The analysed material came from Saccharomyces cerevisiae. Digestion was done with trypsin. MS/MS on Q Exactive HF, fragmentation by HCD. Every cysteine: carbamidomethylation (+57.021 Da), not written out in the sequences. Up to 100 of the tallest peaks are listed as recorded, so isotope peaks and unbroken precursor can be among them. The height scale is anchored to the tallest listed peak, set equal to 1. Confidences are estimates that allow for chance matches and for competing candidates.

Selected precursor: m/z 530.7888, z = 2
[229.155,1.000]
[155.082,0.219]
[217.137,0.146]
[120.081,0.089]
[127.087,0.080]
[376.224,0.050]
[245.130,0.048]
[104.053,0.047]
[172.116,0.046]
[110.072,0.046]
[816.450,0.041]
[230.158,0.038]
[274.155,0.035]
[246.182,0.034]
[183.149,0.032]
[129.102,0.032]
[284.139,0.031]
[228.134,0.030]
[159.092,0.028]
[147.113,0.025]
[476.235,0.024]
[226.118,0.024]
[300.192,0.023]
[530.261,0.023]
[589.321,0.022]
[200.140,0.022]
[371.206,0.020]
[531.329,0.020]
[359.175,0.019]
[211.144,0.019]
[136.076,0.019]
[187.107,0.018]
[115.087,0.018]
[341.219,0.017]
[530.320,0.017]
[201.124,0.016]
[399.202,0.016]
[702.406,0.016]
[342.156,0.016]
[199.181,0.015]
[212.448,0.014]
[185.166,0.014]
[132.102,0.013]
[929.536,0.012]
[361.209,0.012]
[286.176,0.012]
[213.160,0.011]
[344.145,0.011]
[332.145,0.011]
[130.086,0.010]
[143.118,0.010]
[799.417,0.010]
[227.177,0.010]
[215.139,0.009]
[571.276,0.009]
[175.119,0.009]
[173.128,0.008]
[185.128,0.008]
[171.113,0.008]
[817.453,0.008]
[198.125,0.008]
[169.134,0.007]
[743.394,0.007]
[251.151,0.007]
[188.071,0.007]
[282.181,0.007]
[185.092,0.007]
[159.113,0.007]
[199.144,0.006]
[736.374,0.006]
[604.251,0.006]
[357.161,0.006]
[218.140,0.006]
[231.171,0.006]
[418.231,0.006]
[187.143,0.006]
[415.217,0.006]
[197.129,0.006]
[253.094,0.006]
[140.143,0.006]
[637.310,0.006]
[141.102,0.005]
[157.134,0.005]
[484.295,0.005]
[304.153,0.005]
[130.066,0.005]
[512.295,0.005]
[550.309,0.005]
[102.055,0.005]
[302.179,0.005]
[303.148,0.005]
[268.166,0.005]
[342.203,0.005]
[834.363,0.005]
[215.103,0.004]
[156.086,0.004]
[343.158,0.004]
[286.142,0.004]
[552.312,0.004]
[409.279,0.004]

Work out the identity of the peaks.
147.113 (y1 +K) | 246.182 (y2 +V) | 361.209 (y3 +D) | 476.235 (y4 +D) | 589.321 (y5 +I) | 702.406 (y6 +L) | 816.450 (y7 +N) | 929.536 (y8 +L) | 245.130 (b2 +ML) | 359.175 (b3 +N) | 129.102 (y1-H2O) | 130.086 (y1-NH3) | 229.155 (y2-NH3) | 799.417 (y7-NH3) | 217.137 (a2) | 187.107 (internal DV-CO) | 199.181 (internal LI-CO) | 200.140 (internal LN-CO) | 215.103 (internal DV) | 227.177 (internal LI) | 228.134 (internal LN) | 341.219 (internal LNL) | 342.203 (internal LID) | 344.145 (internal IDD) | 104.053 (immonium M) | 218.140 (a2 M+1) | 230.158 (y2-NH3 M+1) | 817.453 (y7 M+1)

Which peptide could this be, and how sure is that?
1. MLNLIDDVK: 99%